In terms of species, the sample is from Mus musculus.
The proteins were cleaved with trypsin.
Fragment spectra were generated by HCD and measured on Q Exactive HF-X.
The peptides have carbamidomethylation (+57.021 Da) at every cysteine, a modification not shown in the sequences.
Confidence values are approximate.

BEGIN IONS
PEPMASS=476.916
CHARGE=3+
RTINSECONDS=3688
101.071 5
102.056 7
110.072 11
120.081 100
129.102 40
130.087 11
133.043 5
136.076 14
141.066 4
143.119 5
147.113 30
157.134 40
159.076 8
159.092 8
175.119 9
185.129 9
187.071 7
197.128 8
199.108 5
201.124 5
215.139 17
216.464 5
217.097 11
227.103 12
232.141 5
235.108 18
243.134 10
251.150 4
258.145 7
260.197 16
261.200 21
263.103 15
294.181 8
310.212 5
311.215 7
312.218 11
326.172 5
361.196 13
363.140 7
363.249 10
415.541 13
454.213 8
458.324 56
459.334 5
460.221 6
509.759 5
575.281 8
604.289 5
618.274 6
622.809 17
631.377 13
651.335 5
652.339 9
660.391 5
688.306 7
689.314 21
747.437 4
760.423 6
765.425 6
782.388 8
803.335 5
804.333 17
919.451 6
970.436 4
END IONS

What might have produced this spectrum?
  ALPEVHYCLAQK | 99%

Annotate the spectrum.
imm Q 101.071
imm E 102.056
imm H 110.072
y1-H2O 129.102
y1-NH3 130.087
imm C(cam) 133.043
imm Y 136.076
y1 147.113
a2 157.134
b2 185.129
y2-NH3 258.145
int. PEV 326.172
y10^3 415.541
y7^2 460.221
y8^2 509.759
y10^2 622.809
y6 782.388
y7 919.451
b8 970.436